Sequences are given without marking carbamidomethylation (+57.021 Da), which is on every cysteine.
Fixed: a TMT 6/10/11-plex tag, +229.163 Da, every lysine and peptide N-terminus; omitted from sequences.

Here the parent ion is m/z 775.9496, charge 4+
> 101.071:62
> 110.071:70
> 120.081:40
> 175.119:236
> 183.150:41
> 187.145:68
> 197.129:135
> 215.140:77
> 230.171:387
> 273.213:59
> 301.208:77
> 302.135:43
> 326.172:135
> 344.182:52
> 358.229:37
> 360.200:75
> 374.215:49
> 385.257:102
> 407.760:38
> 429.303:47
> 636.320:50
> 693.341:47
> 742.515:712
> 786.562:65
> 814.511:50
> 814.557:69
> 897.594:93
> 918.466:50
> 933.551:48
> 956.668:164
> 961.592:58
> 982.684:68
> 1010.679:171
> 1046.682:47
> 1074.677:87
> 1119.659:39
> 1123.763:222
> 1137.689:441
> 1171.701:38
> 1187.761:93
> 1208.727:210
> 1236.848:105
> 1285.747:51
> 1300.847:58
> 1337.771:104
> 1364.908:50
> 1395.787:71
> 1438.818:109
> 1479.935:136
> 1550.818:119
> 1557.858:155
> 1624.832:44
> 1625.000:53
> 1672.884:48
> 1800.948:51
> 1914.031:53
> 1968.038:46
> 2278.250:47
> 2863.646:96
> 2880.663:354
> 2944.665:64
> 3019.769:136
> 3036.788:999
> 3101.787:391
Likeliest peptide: AGVKM(ox)ILIQDGSQNTNVDKPLR [firm, 99%]
Mods: oxidation on M5
Formula: C126[13C]12H237N34[15N]3O40S
Backbone bonds with an ion: 14 of 21
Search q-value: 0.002
From protein: Far upstream element-binding protein 2 (KHSRP, Q92945)
Residues: 263-284
Neutral mass: 3099.769 Da
Residues whose order the peaks leave open: V3-K4, G11-Q13, T15-D18, P20-L21
Annotated peaks:
ion	m/z
immonium Q	101.071
y1	175.119
tag ion	230.171
a1	273.213
b1	301.208
b2	358.229
y3	385.257
a3	429.303
y4	742.515
a4	786.562
b4	814.557
b5-CH4SO	897.594
b5	961.592
b6-CH4SO	1010.679
a6	1046.682
b6	1074.677
b7-CH4SO	1123.763
y8	1171.701
b7	1187.761
b8-CH4SO	1236.848
y9	1285.747
b8	1300.847
b9-CH4SO	1364.908
y10-H2O	1395.787
b10-CH4SO	1479.935
y12	1557.858
y13	1672.884
y14	1800.948
y15	1914.031

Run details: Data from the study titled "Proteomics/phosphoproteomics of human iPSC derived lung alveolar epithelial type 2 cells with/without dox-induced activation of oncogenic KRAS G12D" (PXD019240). The sample was sourced from Homo sapiens. Sample conditions: strain: iPSC line with NKX2-1 GFP and SFTPC tdTomato reporters; material: iPSC-derived alveolar epithelial type 2 cells; genotype: doxycycline-inducible KRAS G12D in AAVS1; extract: whole proteome; tmt mix: doxycycline vs vehicle. Digestion of the proteins employed trypsin. Spectrometer: Q Exactive HF-X. The peak lists were processed by MaxQuant, which moves fragments of known charge to their 1+ m/z.